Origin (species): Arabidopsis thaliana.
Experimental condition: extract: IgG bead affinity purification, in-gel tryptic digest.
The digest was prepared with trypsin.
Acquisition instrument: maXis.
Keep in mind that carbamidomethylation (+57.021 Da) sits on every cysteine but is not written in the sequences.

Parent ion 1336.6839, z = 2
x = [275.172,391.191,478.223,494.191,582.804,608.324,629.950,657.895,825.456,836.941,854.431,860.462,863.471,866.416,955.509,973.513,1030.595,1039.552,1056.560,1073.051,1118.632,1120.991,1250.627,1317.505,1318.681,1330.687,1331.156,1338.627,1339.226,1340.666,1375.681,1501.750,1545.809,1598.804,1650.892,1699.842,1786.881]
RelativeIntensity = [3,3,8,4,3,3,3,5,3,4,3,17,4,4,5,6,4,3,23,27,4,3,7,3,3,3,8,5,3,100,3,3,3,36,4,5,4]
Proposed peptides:
- VTAATLSELSTPPELLENAGSLSDTR | less likely, 30%
- VTAATISELSTPPELLENAGSLSDTR | less likely, 30%
Interpreted peaks (top candidate): y15+ = 1598.80 | b11-H2O+ = 1056.56 | y4+ = 478.22 | b10+ = 973.51 | b10-H2O+ = 955.51 | y16+ = 1699.84 | y17+ = 1786.88 | y14+ = 1501.75 | y3+ = 391.19